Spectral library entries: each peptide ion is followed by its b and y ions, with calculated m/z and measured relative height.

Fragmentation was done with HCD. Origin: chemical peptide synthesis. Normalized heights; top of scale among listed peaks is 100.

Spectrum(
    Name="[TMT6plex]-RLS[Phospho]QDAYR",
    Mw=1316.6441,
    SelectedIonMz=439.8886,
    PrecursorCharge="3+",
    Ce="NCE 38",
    msms=[(175.119, 82, "y1"), (193.639, 56, "b1 2+"), (205.113, 1, "y3 2+"), (250.181, 7, "b2 2+"), (333.681, 2, "b3 2+"), (338.182, 31, "y2"), (386.271, 8, "b1"), (409.219, 100, "y3"), (455.223, 22, "b5 2+"), (490.742, 5, "b6 2+"), (499.355, 4, "b2"), (524.246, 50, "y4"), (652.305, 14, "y5")]
)

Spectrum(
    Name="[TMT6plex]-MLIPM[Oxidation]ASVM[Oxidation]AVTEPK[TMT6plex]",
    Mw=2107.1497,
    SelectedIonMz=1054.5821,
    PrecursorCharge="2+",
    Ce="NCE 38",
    msms=[(361.211, 42, "b1"), (376.276, 8, "y1"), (473.328, 84, "y2"), (474.295, 100, "b2"), (587.379, 75, "b3"), (602.371, 10, "y3"), (703.419, 17, "y4"), (802.487, 6, "y5"), (831.467, 1, "b5"), (873.524, 5, "y6"), (902.504, 1, "b6"), (989.536, 1, "b7"), (1020.560, 2, "y7"), (1088.604, 1, "b8"), (1277.697, 2, "y10")]
)

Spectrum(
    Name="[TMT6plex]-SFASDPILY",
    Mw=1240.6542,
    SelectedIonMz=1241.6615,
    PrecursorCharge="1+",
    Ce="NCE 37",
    msms=[(295.165, 2, "y2"), (317.202, 25, "b1"), (464.271, 28, "b2"), (535.308, 28, "b3"), (622.340, 18, "b4"), (707.361, 1, "y6"), (737.367, 100, "b5"), (834.419, 11, "b6"), (947.504, 7, "b7"), (1060.588, 1, "b8")]
)

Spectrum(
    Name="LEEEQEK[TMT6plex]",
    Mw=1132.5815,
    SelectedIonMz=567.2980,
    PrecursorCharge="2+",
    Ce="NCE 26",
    msms=[(243.134, 79, "b2"), (372.177, 29, "b3"), (376.276, 84, "y1"), (446.235, 22, "y5 2+"), (501.219, 17, "b4"), (505.318, 100, "y2"), (510.756, 9, "y6 2+"), (629.278, 12, "b5"), (633.377, 79, "y3"), (758.320, 7, "b6"), (762.419, 46, "y4"), (891.462, 47, "y5"), (1020.505, 6, "y6")]
)

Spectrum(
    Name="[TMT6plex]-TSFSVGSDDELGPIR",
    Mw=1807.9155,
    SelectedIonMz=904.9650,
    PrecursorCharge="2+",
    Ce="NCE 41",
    msms=[(175.119, 76, "y1"), (288.203, 3, "y2"), (331.218, 48, "b1"), (385.256, 17, "y3"), (418.250, 49, "b2"), (442.277, 28, "y4"), (555.361, 65, "y5"), (565.318, 36, "b3"), (652.350, 64, "b4"), (684.404, 100, "y6"), (751.419, 25, "b5"), (799.431, 61, "y7"), (808.440, 15, "b6"), (895.472, 5, "b7"), (914.458, 6, "y8"), (1001.490, 5, "y9"), (1010.499, 13, "b8"), (1058.511, 20, "y10"), (1125.526, 30, "b9"), (1157.580, 8, "y11"), (1244.612, 13, "y12"), (1254.569, 18, "b10"), (1367.653, 3, "b11"), (1391.680, 6, "y13"), (1424.674, 5, "b12"), (1478.712, 10, "y14")]
)